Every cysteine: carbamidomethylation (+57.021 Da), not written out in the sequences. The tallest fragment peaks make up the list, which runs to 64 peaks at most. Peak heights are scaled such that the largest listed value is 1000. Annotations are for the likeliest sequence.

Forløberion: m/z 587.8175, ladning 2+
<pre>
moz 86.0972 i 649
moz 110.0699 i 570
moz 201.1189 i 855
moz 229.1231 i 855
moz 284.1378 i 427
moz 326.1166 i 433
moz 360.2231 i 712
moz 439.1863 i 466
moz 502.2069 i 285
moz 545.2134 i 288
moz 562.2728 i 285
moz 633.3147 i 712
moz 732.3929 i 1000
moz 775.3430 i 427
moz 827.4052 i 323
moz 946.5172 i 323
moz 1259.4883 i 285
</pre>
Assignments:
360.2231,y3 +NVK
562.2728,y5 +SD
633.3147,y6 +A
732.3929,y7 +V
946.5172,y9 +TL
86.0972,Imm-L/I
Ranking: {"VETLVASDNVK": "high"}
Mods: none; Formula: C50H87N13O19; Calculated monoisotopic mass: 1173.6241 Da; Order not shown by the fragments: V1-E2, T3-L4, S7-D8, N9-K11

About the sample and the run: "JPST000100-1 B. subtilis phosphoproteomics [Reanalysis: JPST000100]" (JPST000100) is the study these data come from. This one is from Bacillus subtilis. Sample conditions: extract: phosphopeptide enrichment. The proteins were cleaved with trypsin. Measured on TripleTOF 5600.